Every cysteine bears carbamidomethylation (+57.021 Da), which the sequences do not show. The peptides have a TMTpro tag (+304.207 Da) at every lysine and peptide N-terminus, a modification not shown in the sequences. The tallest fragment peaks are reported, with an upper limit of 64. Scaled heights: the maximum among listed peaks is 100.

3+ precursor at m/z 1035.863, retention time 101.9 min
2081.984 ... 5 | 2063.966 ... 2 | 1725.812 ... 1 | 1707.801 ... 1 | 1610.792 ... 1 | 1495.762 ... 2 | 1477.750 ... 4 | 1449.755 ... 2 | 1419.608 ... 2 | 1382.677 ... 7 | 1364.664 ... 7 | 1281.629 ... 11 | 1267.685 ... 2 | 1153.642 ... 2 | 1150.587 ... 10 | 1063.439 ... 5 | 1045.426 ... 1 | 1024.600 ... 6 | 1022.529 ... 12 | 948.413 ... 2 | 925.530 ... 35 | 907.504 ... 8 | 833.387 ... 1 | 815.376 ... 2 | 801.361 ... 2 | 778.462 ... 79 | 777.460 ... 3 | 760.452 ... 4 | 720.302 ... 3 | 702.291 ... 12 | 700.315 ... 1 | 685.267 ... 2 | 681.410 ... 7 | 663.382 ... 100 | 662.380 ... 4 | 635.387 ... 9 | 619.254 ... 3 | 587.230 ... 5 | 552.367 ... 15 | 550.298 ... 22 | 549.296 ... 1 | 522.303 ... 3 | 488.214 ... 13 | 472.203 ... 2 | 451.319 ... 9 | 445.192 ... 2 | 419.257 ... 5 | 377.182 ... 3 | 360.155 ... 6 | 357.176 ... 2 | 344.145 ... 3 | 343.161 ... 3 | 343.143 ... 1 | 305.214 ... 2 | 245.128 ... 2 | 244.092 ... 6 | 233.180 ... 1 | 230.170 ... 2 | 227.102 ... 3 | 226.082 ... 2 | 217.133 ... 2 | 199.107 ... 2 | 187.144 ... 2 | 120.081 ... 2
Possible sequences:
1) NMIPFDQMTIDDLNEVFPETK	99%
Modifications: only the fixed ones | Elemental formula: C126[13C]14H219N27[15N]4O43S2 | Monoisotopic mass: 3104.5696 Da | Matched intensity: 88% | Bonds covered: 19 of 20 | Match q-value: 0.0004 | Source protein: ATP synthase peripheral stalk subunit d, mitochondrial (Atp5pd, P31399) | Taxon: Rattus norvegicus | Measured neutral mass: 3104.567 Da | Order taken from the database: P4-F5
Assignments:
m/z 120.08: imm F
m/z 199.11: internal-PE-CO
m/z 217.13: internal-PF-CO
m/z 227.10: internal-PE
m/z 244.09: internal-DQ
m/z 245.13: internal-PF
m/z 305.21: cleaved tag
m/z 343.16: internal-DLN
m/z 344.15: internal-IDD
m/z 357.18: internal-LNE
m/z 360.16: internal-PFD
m/z 419.26: b1
m/z 445.19: internal-TIDD
m/z 451.32: y1
m/z 472.20: internal-DLNE
m/z 488.21: internal-PFDQ
m/z 522.30: a2
m/z 550.30: b2
m/z 552.37: y2
m/z 619.25: internal-PFDQM
m/z 635.39: a3
m/z 663.38: b3
m/z 681.41: y3
m/z 720.30: internal-PFDQMT
m/z 760.45: y4-H2O
m/z 778.46: y4
m/z 907.50: b5
m/z 925.53: y5
m/z 1022.53: b6
m/z 1024.60: y6
m/z 1150.59: b7
m/z 1153.64: y7
m/z 1267.69: y8
m/z 1281.63: b8
m/z 1364.66: b9-H2O
m/z 1382.68: b9
m/z 1477.75: b10-H2O
m/z 1495.76: b10
m/z 1610.79: b11
m/z 1707.80: b12-H2O
m/z 1725.81: b12
m/z 2063.97: b15-H2O
m/z 2081.98: b15

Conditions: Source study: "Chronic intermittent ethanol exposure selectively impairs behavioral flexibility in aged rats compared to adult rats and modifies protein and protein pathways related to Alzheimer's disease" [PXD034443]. The sample originates from Rattus norvegicus. Experimental condition: material: hippocampus; time: aged (70 weeks old at start); tmt mix: ethanol gavage and water gavage rats; fraction: 1. The proteins were cleaved with trypsin. Run on Q Exactive HF.